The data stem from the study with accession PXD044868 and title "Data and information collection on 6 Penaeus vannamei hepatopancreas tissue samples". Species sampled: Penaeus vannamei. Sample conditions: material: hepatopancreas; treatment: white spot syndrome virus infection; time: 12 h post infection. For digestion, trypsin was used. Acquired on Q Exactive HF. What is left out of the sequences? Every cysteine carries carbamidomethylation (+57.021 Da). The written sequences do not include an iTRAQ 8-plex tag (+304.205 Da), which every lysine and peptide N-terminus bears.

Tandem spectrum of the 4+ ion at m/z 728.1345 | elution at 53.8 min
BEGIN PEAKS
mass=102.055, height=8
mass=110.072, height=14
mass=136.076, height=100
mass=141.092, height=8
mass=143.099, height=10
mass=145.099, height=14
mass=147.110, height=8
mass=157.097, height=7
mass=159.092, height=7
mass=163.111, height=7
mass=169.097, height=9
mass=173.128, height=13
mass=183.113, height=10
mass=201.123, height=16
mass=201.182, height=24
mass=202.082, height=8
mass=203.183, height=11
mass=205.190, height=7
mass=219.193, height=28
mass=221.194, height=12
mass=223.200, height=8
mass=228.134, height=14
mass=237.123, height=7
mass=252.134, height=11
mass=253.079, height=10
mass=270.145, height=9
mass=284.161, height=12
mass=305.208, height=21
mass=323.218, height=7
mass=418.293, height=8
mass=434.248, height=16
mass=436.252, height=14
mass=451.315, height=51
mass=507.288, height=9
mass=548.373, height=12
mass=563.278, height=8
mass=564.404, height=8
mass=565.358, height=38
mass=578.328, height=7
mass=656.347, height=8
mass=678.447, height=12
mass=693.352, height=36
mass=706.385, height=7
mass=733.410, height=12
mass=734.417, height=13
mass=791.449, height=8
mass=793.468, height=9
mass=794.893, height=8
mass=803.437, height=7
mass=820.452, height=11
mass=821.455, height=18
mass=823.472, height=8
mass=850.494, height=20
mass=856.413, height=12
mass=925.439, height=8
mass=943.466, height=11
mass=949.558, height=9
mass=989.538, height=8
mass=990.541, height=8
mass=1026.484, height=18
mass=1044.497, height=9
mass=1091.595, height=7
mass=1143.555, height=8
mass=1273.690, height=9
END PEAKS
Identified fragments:
* 451.315 = y1 +K
* 565.358 = y2 +N
* 678.447 = y3 +L
* 793.468 = y4 +D
* 850.494 = y5 +G
* 949.558 = y6 +V
* 436.252 = b1 +M
* 507.288 = b2 +A
* 578.328 = b3 +A
* 693.352 = b4 +D
* 856.413 = b5 +Y
* 1044.497 = b7 +ST
* 1143.555 = b8 +V
* 925.439 = b6-H2O
* 1026.484 = b7-H2O
* 157.097 = internal VG
* 173.128 = internal TV-CO
* 183.113 = internal TV-H2O
* 201.123 = internal TV
* 202.082 = internal SN
* 228.134 = internal VQ
* 102.055 = imm(E)
* 136.076 = imm(Y)
Leading candidate: MAADYSTVVQFSNIEVGDLNK
P(correct): 0.99
Competing matches: none in contention
Modifications: only the fixed ones; Elemental formula: C114[13C]14H205N31[15N]2O41S; Calculated monoisotopic mass: 2908.5102 Da; Bonds covered: 13 of 20